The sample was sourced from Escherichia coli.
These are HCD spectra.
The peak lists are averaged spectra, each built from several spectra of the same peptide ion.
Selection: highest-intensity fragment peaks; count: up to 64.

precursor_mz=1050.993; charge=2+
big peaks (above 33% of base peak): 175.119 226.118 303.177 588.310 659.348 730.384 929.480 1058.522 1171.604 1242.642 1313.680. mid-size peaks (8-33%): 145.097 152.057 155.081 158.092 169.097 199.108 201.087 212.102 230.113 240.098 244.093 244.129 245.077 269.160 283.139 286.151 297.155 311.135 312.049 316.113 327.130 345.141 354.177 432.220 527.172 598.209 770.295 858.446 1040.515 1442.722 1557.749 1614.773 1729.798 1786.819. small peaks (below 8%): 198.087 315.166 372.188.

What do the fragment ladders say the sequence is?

Precursor m/z 1050.993 at 2+ works out to 2099.971 Da neutral mass.

Stepping through the y ions from the C-terminus, beginning from water plus a proton (19.018):
y1 175.119: +156.101 = R
y2 303.177: +128.058 = Q
y3 432.220: +129.043 = E
y 588.310: +156.090 = a gap consistent with R, or G + V
y 659.348: +71.038 = A
y 730.384: +71.036 = A
y 858.446: +128.062 = Q
y 929.480: +71.034 = A
y 1058.522: +129.042 = E
y 1171.604: +113.082 = L/I
y 1242.642: +71.038 = A
y 1313.680: +71.038 = A
y 1442.722: +129.042 = E
y 1557.749: +115.027 = possibly D
y 1614.773: +57.024 = G
y 1729.798: +115.025 = possibly D
y 1786.819: +57.021 = G
What is left from the last y ion to MH+: 314.16 = a gap consistent with K + W

b series read N-terminus first; origin at a proton (1.007):
b 244.129: +243.122 = a gap consistent with D + K, or R + S
b 315.166: +71.037 = A
b 372.188: +57.022 = G

Partial sequence: <gap 243.122>AG<gap 115.025>G<gap 115.027>EAALEAQAA<gap 156.090>EQR. I and L are not distinguished.

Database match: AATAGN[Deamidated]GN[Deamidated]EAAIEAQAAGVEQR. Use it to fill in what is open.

AAT accounts for the 243.122 gap (calc. 243.122).
N[Deamidated] accounts for the 115.025 gap (calc. 115.027).
N[Deamidated] accounts for the 115.027 gap (calc. 115.027).
GV accounts for the 156.090 gap (calc. 156.090).
Total: 2099.972 Da calculated, 2099.971 Da from the precursor.

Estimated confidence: 99%
Fragment ions:
158.092 → y1-NH3
175.119 → y1
201.087 → EA internal
212.102 → TAG-H2O internal
226.118 → b3-H2O
230.113 → TAG internal
244.093 → AGN[Deamidated] internal
244.129 → b3
245.077 → N[Deamidated]E internal
286.151 → y2-NH3
297.155 → b4-H2O
303.177 → y2
315.166 → b4
316.113 → N[Deamidated]EA internal
345.141 → TAGN[Deamidated] internal
354.177 → b5-H2O
372.188 → b5
432.220 → y3
588.310 → y5
659.348 → y6
730.384 → y7
770.295 → b9-H2O
858.446 → y8
929.480 → y9
1040.515 → y10-H2O
1058.522 → y10
1171.604 → y11
1242.642 → y12
1313.680 → y13
1442.722 → y14
1557.749 → y15
1614.773 → y16
1729.798 → y17
1786.819 → y18